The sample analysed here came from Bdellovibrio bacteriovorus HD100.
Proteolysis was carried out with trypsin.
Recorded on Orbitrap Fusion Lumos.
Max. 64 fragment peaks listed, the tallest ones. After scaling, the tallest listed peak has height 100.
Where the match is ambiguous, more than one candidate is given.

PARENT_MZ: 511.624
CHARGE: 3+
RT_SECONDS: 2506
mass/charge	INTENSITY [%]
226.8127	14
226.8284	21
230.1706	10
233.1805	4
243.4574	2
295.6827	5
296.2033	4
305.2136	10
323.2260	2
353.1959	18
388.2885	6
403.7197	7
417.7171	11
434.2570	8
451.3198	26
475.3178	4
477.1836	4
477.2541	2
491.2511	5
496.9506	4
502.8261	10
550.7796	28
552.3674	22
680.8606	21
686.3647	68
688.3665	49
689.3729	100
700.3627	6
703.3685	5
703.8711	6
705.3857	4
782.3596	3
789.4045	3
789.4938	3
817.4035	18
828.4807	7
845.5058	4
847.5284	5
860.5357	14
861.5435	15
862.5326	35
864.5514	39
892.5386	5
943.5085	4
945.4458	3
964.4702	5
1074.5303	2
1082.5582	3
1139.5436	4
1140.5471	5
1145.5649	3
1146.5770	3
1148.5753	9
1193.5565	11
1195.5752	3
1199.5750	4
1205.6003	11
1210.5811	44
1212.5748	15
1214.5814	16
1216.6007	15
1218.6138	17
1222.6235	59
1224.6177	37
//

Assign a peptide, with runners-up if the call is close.
[TMTpro]-ERDEFTK[TMTpro] (near certain)

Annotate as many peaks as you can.
295.68 → b2^2+
305.21 → intact tag
353.20 → b3^2+
417.72 → b4^2+
434.26 → b1
451.32 → y1
491.25 → b5^2+
552.37 → y2
705.39 → b3
817.40 → b4-NH3
828.48 → y4
943.51 → y5
964.47 → b5-NH3

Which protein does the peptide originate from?
Uncharacterized protein (Bd0641, Q6MQ44), residues 298 to 304.

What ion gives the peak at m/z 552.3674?
The ion at m/z 552.3674 is y2, corresponding to the last 2 residues (TK), charge 1+.

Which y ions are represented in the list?
y1, y2, y4 and y5.